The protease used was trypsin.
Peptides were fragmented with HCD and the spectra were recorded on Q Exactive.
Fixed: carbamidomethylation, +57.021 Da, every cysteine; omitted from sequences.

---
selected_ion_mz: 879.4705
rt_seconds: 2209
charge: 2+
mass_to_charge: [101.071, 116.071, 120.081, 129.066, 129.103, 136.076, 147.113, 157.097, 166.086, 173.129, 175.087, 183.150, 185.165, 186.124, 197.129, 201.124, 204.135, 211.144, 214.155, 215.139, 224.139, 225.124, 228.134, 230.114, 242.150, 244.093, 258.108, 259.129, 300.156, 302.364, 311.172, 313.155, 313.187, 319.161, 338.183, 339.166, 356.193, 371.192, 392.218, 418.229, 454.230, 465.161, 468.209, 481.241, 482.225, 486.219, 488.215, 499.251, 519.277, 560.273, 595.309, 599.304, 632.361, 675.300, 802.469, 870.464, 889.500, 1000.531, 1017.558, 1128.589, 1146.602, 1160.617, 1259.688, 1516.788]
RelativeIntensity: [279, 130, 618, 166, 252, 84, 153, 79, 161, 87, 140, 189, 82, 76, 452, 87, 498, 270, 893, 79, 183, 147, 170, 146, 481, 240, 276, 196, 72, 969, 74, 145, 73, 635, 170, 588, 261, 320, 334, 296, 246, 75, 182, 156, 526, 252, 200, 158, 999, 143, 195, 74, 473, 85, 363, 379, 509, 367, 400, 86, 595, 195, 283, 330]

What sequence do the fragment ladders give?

Precursor (2+) at m/z 879.4705: neutral mass 1756.926 Da.

y series, reading in from the C-terminus, initial value water plus a proton (19.018):
y1 147.113: +128.095 = K
y2 204.135: +57.022 = G
y3 319.161: +115.026 = D
y4 418.229: +99.068 = V
y5 519.277: +101.048 = T
y6 632.361: +113.084 = L/I
y8 802.469: +170.108 = a mass that would fit A + V, or G + L/I
y9 889.500: +87.031 = S
y10 1017.558: +128.058 = Q
y11 1146.602: +129.044 = E
y12 1259.688: +113.086 = L/I
y14 1516.788: +257.100 = a mass that would fit A + W, or C(+57.02) + P, or E + Q
Last y ion to whole peptide (MH+): 241.15 = a mass that would fit L/I + Q

Here is the b series, read from the N-terminus and starting from a proton (1.007):
b2 242.150: +241.143 = a mass that would fit L/I + Q
b3 356.193: +114.043 = N
b4 499.251: +143.058 = E(+14.02)

Sequence with mass gaps: <241.143>NE[Methyl]LEQS<170.108>LTVDGK. Read L as L or I.

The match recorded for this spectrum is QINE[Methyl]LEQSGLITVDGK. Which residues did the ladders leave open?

- QI: calculated 241.143, observed 241.143
- GL: calculated 170.106, observed 170.108
Total: 1756.921 Da calculated, 1756.926 Da from the precursor.

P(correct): 90%
Ion assignments: 101.071: a1+, 129.103: y1-H2O+, 147.113: y1+, 173.129: internal-TV-CO, 186.124: y2-H2O+, 197.129: internal-IT-H2O, 201.124: internal-TV, 204.135: y2+, 214.155: a2+, 215.139: internal-IT, 224.139: b2-H2O+, 225.124: b2-NH3+, 228.134: internal-IN, 230.114: internal-NE[Methyl]-CO, 242.150: b2+, 258.108: internal-NE[Methyl], 319.161: y3+, 338.183: b3-H2O+, 339.166: b3-NH3+, 356.193: b3+, 371.192: internal-INE[Methyl], 418.229: y4+, 481.241: b4-H2O+, 482.225: b4-NH3+, 499.251: b4+, 519.277: y5+, 595.309: b5-NH3+, 632.361: y6+, 802.469: y8+, 870.464: precursor-H2O++, 889.500: y9+, 1000.531: y10-NH3+, 1017.558: y10+, 1128.589: y11-H2O+, 1146.602: y11+, 1259.688: y12+, 1516.788: y14+